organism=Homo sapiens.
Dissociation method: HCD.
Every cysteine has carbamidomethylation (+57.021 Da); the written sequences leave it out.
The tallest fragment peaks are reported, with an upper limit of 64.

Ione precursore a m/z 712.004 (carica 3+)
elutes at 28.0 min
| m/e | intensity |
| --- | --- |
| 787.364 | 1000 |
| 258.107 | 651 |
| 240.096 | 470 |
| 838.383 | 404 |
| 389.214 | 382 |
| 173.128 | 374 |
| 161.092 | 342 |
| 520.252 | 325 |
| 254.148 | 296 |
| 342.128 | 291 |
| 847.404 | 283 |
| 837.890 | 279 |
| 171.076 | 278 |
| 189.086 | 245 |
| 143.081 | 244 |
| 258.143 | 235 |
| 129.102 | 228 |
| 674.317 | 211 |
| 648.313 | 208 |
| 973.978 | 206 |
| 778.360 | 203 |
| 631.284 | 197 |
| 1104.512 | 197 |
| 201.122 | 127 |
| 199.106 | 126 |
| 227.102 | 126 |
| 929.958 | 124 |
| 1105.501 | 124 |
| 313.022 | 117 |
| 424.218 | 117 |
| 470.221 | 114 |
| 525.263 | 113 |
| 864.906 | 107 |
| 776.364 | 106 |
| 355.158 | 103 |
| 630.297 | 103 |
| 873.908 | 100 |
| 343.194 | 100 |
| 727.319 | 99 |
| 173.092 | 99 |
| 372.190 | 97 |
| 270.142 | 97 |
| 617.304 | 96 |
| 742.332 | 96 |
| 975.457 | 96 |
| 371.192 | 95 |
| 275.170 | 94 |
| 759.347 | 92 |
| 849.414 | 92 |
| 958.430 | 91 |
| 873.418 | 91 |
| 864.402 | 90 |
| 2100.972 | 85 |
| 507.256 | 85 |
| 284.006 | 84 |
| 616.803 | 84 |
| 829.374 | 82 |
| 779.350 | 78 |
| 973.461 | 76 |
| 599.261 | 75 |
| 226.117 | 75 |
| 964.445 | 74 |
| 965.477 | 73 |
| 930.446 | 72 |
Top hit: TSSLATPEDKEQAQQMNQK
Chance of being right: 99%
Modifications: none | Chemical formula: C86H144N26O35S | Bond coverage: 14 of 18 | Order not shown by the fragments: T1-S2, L4-A5, P7-E8, Q18-K19
Fragment matches:
  129.102 y1-H2O
  161.092 a2
  171.076 b2-H2O
  173.092 int(AT)
  173.128 int(SL-CO)
  189.086 b2
  199.106 int(TP)
  201.122 int(SL)
  227.102 int(PE)
  258.107 b3-H2O
  258.143 y2-NH3
  270.142 int(ATP)
  275.170 y2
  342.128 int(PED)
  371.192 b4-H2O
  372.190 y3-NH3
  389.214 y3
  470.221 int(PEDK)
  520.252 y4
  599.261 int(PEDKE)
  616.803 y10++
  617.304 y10++ isotope
  631.284 y5-NH3
  648.313 y5
  674.317 y11++
  727.319 int(PEDKEQ)
  759.347 y6-NH3
  776.364 y6
  778.360 y13-H2O++
  787.364 y13++
  829.374 y14-NH3++
  837.890 y14++
  847.404 y7
  864.402 b16-H2O++
  864.906 b16-H2O++ isotope
  929.958 y16++
  958.430 y8-NH3
  964.445 y17-H2O++
  973.461 y17++
  975.457 y8
  1104.512 y9